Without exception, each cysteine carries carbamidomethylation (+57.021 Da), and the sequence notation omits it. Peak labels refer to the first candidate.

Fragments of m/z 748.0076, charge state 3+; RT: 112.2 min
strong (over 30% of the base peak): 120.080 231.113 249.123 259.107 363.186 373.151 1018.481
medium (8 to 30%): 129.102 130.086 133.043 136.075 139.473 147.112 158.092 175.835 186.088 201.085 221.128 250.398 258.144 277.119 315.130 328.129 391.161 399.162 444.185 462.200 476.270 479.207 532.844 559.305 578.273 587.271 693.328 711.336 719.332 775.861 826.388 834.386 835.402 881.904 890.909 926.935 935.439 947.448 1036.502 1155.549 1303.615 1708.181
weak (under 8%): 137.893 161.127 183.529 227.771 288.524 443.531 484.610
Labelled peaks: -
Putative peptide: none found
Measured neutral mass: 2241.001 Da

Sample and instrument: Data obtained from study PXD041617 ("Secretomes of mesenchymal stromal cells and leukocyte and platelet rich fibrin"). Sample species: Homo sapiens. Conditioned media (48 h supplement-free culture or L-PRF), 3 kDa ultrafiltration, BCA assay, 10 µg protein trypsin digested; 0.5 µg peptides on Ultimate 3000 nano-LC with Orbitrap Exploris 480, label-free quantitation. Sample details: material: L-PRF conditioned medium; extract: conditioned medium, 3 kDa ultrafiltration. Proteins were digested with trypsin. Fragmentation mode: HCD.